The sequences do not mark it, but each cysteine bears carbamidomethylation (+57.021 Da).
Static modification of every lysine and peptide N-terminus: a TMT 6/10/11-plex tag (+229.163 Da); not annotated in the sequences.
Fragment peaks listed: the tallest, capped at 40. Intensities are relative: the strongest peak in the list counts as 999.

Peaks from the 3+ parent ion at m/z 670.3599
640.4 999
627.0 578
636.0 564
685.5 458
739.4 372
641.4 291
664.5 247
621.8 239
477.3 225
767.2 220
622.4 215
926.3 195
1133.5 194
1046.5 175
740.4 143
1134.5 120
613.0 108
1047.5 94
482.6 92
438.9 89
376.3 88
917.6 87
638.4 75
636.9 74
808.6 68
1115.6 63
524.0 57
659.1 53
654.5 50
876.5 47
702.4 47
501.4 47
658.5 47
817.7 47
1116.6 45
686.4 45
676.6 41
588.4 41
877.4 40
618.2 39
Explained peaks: 376.3 [y1]; 477.3 [y2]; 640.4 [y3]; 739.4 [y4]; 876.5 [y5]; 438.9 [y5^2]; 482.6 [y6^2]; 654.5 [y9^2]; 501.4 [b3]; 588.4 [b4]; 702.4 [b5]; 917.6 [b7]; 1046.5 [b8]; 524.0 [b8^2]; 1133.5 [b9]; 636.0 [b10^2]; 685.5 [b11^2]; 767.2 [b12^2]; 817.7 [b13^2]; 622.4 [y3-H2O]; 1115.6 [b9-H2O]; 627.0 [b10-H2O^2]; 664.5 [precursor-H2O^3]; 641.4 [y3 M+1]; 740.4 [y4 M+1]; 1047.5 [b8 M+1]; 1134.5 [b9 M+1]
Potential peptides:
* ASISNSQESHVYTK (prob. 99%)
Modified residues: only the fixed ones; Formula: C81[13C]8H143N21[15N]2O29; Calculated mass: 2008.0631 Da; Mass error: -2.6 ppm; Matched intensity: 84%; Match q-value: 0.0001; Termini: one end was not made by the enzyme; Order not shown by the fragments: A1-I3, S6-Q7

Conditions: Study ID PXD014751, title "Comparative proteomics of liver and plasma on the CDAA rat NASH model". The material is from Rattus norvegicus. Sample conditions: strain: Han Wistar (RjHan:WI); time: 12 weeks on diet; diet: CDAA and CSAA animals mixed in one TMT plex. Enzyme used for proteolysis: trypsin. MS instrument: Orbitrap Fusion Lumos | fragmentation: CID. The fragment scans are low resolution (about ±0.5 m/z).